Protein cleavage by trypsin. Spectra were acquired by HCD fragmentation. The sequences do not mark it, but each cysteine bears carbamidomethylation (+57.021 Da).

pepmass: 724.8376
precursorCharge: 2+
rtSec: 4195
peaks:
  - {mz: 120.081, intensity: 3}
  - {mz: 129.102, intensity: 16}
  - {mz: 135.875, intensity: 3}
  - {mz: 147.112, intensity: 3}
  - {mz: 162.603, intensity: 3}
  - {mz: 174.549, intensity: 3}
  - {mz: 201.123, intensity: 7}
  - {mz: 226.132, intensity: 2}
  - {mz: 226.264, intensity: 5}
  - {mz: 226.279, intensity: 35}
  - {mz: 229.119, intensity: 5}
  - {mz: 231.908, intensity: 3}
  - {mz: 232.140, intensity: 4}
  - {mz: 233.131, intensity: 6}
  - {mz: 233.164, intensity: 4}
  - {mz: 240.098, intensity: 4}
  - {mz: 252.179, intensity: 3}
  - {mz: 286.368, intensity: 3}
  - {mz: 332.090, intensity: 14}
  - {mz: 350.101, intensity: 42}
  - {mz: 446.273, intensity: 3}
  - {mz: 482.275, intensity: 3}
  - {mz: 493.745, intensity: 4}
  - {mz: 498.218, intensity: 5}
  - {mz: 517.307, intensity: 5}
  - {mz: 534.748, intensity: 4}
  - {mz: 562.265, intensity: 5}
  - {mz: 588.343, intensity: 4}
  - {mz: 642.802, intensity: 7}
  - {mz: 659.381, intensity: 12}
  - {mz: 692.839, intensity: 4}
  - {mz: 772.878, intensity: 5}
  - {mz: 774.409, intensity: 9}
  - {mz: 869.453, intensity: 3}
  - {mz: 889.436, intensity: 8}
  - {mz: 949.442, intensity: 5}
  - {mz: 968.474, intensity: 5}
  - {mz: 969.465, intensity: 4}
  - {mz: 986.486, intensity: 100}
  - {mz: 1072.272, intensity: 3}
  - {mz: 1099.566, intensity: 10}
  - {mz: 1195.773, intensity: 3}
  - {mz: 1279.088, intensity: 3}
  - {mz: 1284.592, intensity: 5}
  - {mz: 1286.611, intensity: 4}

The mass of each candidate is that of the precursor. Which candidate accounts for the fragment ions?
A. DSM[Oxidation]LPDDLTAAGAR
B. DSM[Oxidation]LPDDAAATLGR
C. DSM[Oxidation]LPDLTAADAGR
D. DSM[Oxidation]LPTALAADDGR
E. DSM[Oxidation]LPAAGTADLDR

B, which is DSM[Oxidation]LPDDAAATLGR. b and y ions matched: 7 for A, 11 for B, 7 for C, 6 for D and 5 for E.

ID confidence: very high
Marked peaks:
986.486 y10
350.101 b3
332.090 b3-H2O
659.381 y7
1099.566 y11
774.409 y8
889.436 y9
517.307 y5
968.474 y10-H2O
588.343 y6
969.465 y10-NH3
493.745 y10(2+)
692.839 precursor-CH4SO(2+)
232.140 y2
446.273 y4